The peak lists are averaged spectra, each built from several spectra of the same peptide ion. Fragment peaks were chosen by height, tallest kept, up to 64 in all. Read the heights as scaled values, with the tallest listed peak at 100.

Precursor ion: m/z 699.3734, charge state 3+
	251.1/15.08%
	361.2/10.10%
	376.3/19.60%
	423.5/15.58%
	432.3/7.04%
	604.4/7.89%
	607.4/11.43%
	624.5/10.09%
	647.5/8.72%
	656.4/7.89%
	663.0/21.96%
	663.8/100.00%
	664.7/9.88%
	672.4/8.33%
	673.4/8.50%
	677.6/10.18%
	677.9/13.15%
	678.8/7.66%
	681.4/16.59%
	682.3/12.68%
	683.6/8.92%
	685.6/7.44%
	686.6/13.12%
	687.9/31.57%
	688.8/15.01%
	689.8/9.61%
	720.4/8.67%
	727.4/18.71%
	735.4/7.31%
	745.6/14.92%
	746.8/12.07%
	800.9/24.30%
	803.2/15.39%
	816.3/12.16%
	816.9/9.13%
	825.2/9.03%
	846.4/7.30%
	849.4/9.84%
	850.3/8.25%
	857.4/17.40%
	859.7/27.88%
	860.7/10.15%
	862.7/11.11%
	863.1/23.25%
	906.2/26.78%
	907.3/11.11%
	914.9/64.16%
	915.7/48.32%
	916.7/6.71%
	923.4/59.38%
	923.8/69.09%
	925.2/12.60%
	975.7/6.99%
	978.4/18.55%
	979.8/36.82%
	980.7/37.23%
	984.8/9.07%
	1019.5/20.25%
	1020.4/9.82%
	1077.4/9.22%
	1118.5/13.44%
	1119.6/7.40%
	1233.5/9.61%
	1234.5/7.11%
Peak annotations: 251.1 -> b2; 361.2 -> b3-18 or b6^2; 376.3 -> y3; 432.3 -> y7^2; 604.4 -> y5; 624.5 -> y11^2; 672.4 -> b12-18^2; 681.4 -> b12^2; 720.4 -> b6; 735.4 -> y6; 745.6 -> y13^2; 803.2 -> b14^2 or y14^2; 846.4 -> y7-17; 849.4 -> b7; 859.7 -> y15^2; 914.9 -> y16-18^2 or y16-17^2; 923.8 -> y16^2; 925.2 -> b16^2; 975.7 -> b17^2; 978.4 -> y8; 979.8 -> y17^2; 1019.5 -> b9; 1020.4 -> b9 M+1; 1077.4 -> y9; 1118.5 -> b10; 1119.6 -> b10 M+1; 1233.5 -> b11; 1234.5 -> b11 M+1
Putative IDs:
- HLQIDIEGLVDQMIDKTK, 0.99
PTMs: none
Monoisotopic mass: 2095.0983 Da
Intensity explained: 41%
Taxon: Rattus norvegicus

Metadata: The sample comes from Rattus norvegicus. Frag. method: CID. Fragment tolerance: 0.5 m/z.